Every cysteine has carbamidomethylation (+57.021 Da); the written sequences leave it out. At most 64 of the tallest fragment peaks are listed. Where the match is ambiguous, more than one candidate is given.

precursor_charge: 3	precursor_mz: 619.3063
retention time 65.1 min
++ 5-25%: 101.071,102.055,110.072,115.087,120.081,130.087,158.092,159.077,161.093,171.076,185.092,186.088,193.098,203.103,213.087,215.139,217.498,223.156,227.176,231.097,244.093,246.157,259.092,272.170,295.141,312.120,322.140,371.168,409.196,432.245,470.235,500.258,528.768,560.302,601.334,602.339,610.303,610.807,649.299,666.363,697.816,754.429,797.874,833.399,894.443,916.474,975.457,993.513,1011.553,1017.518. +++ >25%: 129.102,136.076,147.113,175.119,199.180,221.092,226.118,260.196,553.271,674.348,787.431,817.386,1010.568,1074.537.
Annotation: Q immonium = 101.071, E immonium = 102.055, y1-H2O = 129.102, y1-NH3 = 130.087, y1 = 147.113, a2 = 158.092, b2 = 186.088, b4 = 371.168, y7++ = 409.196, b5 = 470.235, y5 = 649.299, y7 = 817.386, y9 = 975.457
Ranked matches:
1. NAGQVVSPQSAPACVENK - 0.90
PTMs: only the fixed ones | Mass error: +4.1 ppm | Intensity explained: 22% | Bonds covered: 7 of 17 | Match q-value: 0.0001 | Organism: Homo sapiens | Neutral mass: 1854.897 Da | Residues whose order the peaks leave open: N1-A2, G3-Q4, V6-Q9, S10-A11, P12-A13, C14-N17

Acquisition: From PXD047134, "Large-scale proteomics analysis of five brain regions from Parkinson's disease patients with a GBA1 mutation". Sampled organism(s): Homo sapiens. Non-targeted proteomics of post-mortem brain tissue from Parkinson's disease patients with a GBA1 mutation, idiopathic Parkinson's disease patients and matched controls. The study asks how protein levels and pathways differ between these groups across five brain regions. Sample conditions: material: brain tissue; clinical group: idiopathic Parkinson's disease. Protease for the digest: trypsin. The instrument in this experiment was Q Exactive HF; ions were fragmented by HCD.